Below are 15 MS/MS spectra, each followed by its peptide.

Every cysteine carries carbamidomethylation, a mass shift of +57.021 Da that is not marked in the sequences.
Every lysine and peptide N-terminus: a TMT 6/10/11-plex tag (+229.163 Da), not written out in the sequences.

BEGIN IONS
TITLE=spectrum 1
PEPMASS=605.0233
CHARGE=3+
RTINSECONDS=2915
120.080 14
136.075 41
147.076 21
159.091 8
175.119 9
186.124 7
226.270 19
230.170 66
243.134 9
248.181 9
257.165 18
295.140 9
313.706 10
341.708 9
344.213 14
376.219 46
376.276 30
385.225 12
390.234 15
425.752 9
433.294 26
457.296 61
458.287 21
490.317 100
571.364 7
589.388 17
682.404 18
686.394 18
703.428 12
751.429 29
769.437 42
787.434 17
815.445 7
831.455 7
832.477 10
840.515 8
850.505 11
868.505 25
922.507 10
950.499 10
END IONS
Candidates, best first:
* NLPQSVIENVGGK - 99%
Modified residues: only the fixed ones
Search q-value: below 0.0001
Observed mass: 1812.048 Da
Ion assignments:
y3: 490.32
cleaved tag: 230.17
b2: 457.30
b5: 769.44
y1: 376.28
b5-H2O: 751.43
y2: 433.29
b6: 868.51
b4: 682.40
y5-NH3: 686.39
y4: 589.39
b1: 344.21
y5: 703.43
b6-H2O: 850.51
y6: 832.48
IE internal: 243.13
a6: 840.52
y6-NH3: 815.45

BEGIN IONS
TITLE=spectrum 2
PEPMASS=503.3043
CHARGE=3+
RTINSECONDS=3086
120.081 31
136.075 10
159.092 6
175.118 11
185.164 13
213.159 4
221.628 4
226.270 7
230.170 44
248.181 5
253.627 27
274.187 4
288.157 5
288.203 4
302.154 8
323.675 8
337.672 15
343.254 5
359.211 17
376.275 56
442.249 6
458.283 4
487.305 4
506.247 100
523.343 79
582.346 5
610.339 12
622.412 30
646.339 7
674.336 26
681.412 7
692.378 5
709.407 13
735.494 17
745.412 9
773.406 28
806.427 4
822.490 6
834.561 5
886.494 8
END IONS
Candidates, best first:
* EM(+15.99)PAVLVFK - 99%
Modified residues: oxidation on M2
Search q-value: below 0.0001
Observed mass: 1506.891 Da
Ion assignments:
b2: 506.25
y2: 523.34
y1: 376.28
cleaved tag: 230.17
immonium F: 120.08
y3: 622.41
b5: 773.41
b4: 674.34
b1: 359.21
y4: 735.49
VL-CO internal: 185.16
b5-CH4SO: 709.41
b4-CH4SO: 610.34
a5: 745.41
b6: 886.49
a4: 646.34
b2-CH4SO: 442.25
b6-CH4SO: 822.49
y5: 834.56
VL internal: 213.16

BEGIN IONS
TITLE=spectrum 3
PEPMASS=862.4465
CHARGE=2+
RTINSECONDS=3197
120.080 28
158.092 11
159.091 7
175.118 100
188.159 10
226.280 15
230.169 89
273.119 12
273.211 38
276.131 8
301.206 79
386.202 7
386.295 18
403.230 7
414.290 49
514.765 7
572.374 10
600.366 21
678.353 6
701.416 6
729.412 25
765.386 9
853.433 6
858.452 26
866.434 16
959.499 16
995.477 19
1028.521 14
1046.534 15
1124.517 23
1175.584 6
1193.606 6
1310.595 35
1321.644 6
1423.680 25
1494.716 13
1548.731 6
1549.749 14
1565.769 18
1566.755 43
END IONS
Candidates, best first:
* ALWEETSFQLDR - 99%
Modified residues: only the fixed ones
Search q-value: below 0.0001
Observed mass: 1722.878 Da
Ion assignments:
y1: 175.12
cleaved tag: 230.17
b1: 301.21
b2: 414.29
a1: 273.21
y10: 1310.60
immonium F: 120.08
b5: 858.45
b4: 729.41
y11: 1423.68
y9: 1124.52
b3: 600.37
y8: 995.48
a2: 386.30
b6: 959.50
y7: 866.43
b7: 1046.53
b7-H2O: 1028.52
y2-NH3: 273.12
y1-NH3: 158.09
a3: 572.37
y6: 765.39
FQ internal: 276.13
immonium W: 159.09
y3-NH3: 386.20
y3: 403.23
b8-H2O: 1175.58
b8: 1193.61
precursor-H2O++: 853.43
y5: 678.35
a4: 701.42

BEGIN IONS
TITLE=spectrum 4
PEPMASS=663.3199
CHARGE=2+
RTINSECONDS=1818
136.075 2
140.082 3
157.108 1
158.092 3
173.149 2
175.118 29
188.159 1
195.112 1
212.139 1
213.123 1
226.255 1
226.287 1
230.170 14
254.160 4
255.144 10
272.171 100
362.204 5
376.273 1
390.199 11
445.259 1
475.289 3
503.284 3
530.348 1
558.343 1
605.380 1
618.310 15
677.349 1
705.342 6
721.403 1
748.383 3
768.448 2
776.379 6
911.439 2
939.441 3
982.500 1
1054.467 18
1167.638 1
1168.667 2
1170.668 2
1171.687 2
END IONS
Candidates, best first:
* CLDSAYDPR - 99%
Modified residues: only the fixed ones
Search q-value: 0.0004
Observed mass: 1324.625 Da
Ion assignments:
y2: 272.17
y1: 175.12
b7: 1054.47
b3: 618.31
cleaved tag: 230.17
b1: 390.20
y2-NH3: 255.14
b5: 776.38
b4: 705.34
a1: 362.20
y2-H2O: 254.16
b2: 503.28
a5: 748.38
b6: 939.44
y1-NH3: 158.09
a2: 475.29
immonium Y: 136.08
y1-H2O: 157.11
a4: 677.35

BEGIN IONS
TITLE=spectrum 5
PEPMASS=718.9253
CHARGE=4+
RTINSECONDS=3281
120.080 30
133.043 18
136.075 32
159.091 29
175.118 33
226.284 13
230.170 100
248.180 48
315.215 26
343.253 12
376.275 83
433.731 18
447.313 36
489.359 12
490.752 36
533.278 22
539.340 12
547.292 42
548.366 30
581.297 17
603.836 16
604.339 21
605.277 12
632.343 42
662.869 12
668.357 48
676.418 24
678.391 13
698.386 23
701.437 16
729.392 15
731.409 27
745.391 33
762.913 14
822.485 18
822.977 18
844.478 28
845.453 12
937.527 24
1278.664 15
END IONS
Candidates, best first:
* ISDSVLVDIKDTEPLIQTAK - 90%
Modified residues: only the fixed ones
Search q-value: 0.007
Observed mass: 2871.672 Da
Ion assignments:
cleaved tag: 230.17
y1: 376.28
b4: 632.34
y2: 447.31
b5: 731.41
y4: 676.42
b13++: 937.53
b11++: 822.49
b1: 343.25

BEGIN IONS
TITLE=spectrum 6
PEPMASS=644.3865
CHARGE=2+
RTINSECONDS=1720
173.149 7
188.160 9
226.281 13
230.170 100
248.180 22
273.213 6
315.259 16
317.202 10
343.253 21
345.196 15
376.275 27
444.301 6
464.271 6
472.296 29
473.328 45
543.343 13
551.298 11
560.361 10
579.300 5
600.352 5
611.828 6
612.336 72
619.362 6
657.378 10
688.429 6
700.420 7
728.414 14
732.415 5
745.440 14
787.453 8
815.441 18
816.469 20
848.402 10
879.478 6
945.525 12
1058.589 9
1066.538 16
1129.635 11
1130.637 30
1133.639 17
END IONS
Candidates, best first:
* LEAGGASPK - 99%
Modified residues: only the fixed ones
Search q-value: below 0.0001
Observed mass: 1286.758 Da
Ion assignments:
cleaved tag: 230.17
y2: 473.33
b2: 472.30
y1: 376.28
b1: 343.25
y7: 816.47
b7: 815.44
a1: 315.26
y6: 745.44
b6: 728.41
b3: 543.34
y8: 945.53
y3: 560.36
b5: 657.38
a7: 787.45
a6: 700.42
y5: 688.43
a2: 444.30
b4: 600.35

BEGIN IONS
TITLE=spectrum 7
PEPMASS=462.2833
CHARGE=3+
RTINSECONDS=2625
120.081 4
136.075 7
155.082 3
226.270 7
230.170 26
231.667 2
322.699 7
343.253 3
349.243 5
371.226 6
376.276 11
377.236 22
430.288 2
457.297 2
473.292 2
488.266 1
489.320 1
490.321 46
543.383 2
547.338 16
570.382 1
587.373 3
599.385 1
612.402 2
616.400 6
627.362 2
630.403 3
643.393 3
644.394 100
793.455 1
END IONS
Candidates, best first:
* FIPGPPGNK - 99%
Modified residues: only the fixed ones
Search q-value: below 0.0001
Observed mass: 1383.828 Da
Ion assignments:
b4: 644.39
b2: 490.32
cleaved tag: 230.17
b1: 377.24
y3: 547.34
y1: 376.28
y4++: 322.70
y5++: 371.23
a4: 616.40
a1: 349.24
immonium F: 120.08
b3: 587.37
PG internal: 155.08
y4-NH3: 627.36
y2-NH3: 473.29

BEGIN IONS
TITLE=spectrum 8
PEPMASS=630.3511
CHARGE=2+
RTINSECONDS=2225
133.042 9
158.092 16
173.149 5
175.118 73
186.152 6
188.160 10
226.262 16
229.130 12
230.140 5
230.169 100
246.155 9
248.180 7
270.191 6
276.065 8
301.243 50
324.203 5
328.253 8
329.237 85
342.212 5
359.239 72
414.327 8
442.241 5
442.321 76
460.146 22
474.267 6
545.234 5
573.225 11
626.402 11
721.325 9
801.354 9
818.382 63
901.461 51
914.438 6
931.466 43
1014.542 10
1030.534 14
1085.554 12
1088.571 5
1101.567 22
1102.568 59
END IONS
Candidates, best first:
* VLPSCDLAR - 99%
Modified residues: only the fixed ones
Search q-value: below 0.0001
Observed mass: 1258.688 Da
Ion assignments:
cleaved tag: 230.17
b1: 329.24
b2: 442.32
y1: 175.12
y3: 359.24
y7: 818.38
b6: 901.46
a1: 301.24
y8: 931.47
PSCD internal: 460.15
y1-NH3: 158.09
y2-NH3: 229.13
b4: 626.40
b7: 1014.54
y7-NH3: 801.35
y6: 721.33
immonium C(cam): 133.04
y2: 246.16
CD internal: 276.07
a2: 414.33
y4: 474.27
y8-NH3: 914.44
y3-NH3: 342.21

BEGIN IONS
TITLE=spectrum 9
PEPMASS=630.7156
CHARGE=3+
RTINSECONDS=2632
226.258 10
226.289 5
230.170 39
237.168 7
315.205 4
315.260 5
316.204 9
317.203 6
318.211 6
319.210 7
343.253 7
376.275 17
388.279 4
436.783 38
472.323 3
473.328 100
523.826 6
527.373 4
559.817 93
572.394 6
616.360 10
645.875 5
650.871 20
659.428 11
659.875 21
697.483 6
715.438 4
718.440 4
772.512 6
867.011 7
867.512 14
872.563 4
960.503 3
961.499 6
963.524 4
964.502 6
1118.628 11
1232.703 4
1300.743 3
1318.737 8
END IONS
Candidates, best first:
* IKGDMDISVPK - 99%
Modified residues: only the fixed ones
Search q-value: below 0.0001
Observed mass: 1889.125 Da
Ion assignments:
y2: 473.33
b6++: 559.82
cleaved tag: 230.17
b4++: 436.78
b8++: 659.88
b8-H2O++: 650.87
y1: 376.28
y4: 659.43
b6: 1118.63
b7++: 616.36
b8: 1318.74
y2++: 237.17
b1: 343.25
y3: 572.39
y5: 772.51
a1: 315.26
b4: 872.56
b8-H2O: 1300.74

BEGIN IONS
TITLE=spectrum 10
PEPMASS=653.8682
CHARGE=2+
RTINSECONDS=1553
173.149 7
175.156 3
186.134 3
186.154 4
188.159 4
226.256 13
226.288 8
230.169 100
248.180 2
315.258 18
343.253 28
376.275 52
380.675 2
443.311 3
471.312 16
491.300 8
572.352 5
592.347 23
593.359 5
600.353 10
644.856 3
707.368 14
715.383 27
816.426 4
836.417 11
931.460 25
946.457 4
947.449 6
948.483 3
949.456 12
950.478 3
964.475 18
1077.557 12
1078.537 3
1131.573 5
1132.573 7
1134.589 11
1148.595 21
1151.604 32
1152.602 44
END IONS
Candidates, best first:
* LQEDTDK - 99%
Modified residues: only the fixed ones
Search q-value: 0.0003
Observed mass: 1305.722 Da
Ion assignments:
cleaved tag: 230.17
y1: 376.28
b1: 343.25
b4: 715.38
b6: 931.46
y3: 592.35
y6: 964.48
a1: 315.26
b2: 471.31
y4: 707.37
y5: 836.42
b3: 600.35
y2: 491.30
y6-NH3: 947.45
a3: 572.35
y6-H2O: 946.46
b5: 816.43
precursor-H2O++: 644.86
a2: 443.31

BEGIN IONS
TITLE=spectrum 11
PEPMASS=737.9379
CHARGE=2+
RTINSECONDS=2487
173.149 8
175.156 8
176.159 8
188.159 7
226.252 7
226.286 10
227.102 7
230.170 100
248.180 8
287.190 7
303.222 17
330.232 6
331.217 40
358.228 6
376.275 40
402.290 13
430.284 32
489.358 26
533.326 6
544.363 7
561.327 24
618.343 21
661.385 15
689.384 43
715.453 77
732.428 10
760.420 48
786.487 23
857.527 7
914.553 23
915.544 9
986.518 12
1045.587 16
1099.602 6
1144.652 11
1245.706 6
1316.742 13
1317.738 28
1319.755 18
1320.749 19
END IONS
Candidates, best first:
* TVMGAAPELK - 99%
Modified residues: only the fixed ones
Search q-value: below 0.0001
Observed mass: 1473.861 Da
Ion assignments:
cleaved tag: 230.17
y4: 715.45
b6: 760.42
b5: 689.38
b1: 331.22
y1: 376.28
b2: 430.28
y2: 489.36
b3: 561.33
y7: 914.55
y5: 786.49
b4: 618.34
a1: 303.22
y8: 1045.59
a5: 661.39
a2: 402.29
b8: 986.52
y9: 1144.65
a6: 732.43
y6: 857.53
PE internal: 227.10
a3: 533.33
b9: 1099.60

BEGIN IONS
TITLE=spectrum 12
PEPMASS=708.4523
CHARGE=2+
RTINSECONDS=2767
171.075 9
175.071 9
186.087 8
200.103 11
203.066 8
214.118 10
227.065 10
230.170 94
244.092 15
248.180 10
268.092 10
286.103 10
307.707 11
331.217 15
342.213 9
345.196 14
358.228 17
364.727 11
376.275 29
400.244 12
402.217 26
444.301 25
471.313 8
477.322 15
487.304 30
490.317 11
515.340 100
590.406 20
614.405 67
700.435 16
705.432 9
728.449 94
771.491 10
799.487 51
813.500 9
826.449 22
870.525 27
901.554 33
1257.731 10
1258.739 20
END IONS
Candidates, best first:
* QLTQLINK - 90%
Modified residues: only the fixed ones
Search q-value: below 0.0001
Observed mass: 1414.890 Da
Ion assignments:
cleaved tag: 230.17
y1: 376.28
b1: 358.23
y2: 490.32
b5: 813.50
b2: 471.31

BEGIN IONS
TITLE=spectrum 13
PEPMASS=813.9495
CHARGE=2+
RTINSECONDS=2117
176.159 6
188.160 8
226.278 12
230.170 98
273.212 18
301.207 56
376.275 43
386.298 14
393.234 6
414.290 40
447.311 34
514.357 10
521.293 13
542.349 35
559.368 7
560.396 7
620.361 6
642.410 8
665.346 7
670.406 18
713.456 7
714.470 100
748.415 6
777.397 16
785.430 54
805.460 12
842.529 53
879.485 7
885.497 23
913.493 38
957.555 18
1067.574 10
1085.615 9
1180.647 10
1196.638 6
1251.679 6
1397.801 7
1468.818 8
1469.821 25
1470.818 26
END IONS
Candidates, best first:
* YQVQTICEK - 90%
Modified residues: only the fixed ones
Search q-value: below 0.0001
Observed mass: 1625.884 Da
Ion assignments:
cleaved tag: 230.17
y1: 376.28
b2: 521.29
y3: 665.35
y5: 879.49
b3: 620.36
b4: 748.42
b1: 393.23

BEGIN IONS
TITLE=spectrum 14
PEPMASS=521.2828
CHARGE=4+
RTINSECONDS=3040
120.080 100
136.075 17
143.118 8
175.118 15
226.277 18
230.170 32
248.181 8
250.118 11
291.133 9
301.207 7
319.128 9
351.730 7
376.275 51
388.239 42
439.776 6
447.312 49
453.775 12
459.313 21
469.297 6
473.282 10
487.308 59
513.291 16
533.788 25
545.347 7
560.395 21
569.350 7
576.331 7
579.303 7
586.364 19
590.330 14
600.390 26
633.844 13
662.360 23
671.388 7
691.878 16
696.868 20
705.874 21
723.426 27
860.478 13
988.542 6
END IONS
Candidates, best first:
* ASVLFDTMQHHLALNR - 99%
Modified residues: only the fixed ones
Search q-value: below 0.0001
Observed mass: 2081.102 Da
Ion assignments:
immonium F: 120.08
b3: 487.31
b2: 388.24
cleaved tag: 230.17
y6: 723.43
b4: 600.39
a3: 459.31
y5: 586.36
y1: 175.12
y7: 860.48
y4: 473.28
b1: 301.21
b3-H2O: 469.30
y8: 988.54

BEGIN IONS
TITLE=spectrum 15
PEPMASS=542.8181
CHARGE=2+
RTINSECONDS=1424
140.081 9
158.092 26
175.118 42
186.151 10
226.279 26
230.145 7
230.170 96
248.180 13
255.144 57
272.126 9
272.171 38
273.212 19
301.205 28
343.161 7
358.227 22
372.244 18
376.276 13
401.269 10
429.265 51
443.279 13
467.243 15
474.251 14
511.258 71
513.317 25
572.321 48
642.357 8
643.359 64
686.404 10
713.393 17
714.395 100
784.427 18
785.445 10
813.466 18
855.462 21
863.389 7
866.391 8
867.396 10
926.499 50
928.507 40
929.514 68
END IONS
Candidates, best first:
* AAAEAAVPR - 99%
Modified residues: only the fixed ones
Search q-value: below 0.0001
Observed mass: 1083.622 Da
Ion assignments:
b6: 714.40
cleaved tag: 230.17
b5: 643.36
y2-NH3: 255.14
b4: 572.32
y1: 175.12
y2: 272.17
b1: 301.21
y1-NH3: 158.09
y5: 513.32
a1: 273.21
b2: 372.24
y8: 784.43
b7: 813.47
y7: 713.39
b3: 443.28
a6: 686.40
AAE internal: 272.13
y6: 642.36
AAEA internal: 343.16

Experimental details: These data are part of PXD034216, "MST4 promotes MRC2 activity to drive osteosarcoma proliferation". The sample was sourced from Homo sapiens. Sample details: strain: SaOS-2; material: osteosarcoma cells; tmt mix: MST4 overexpression and empty vector control, three replicates each. Digested with trypsin. Recorded with HCD fragmentation (instrument: Orbitrap Fusion).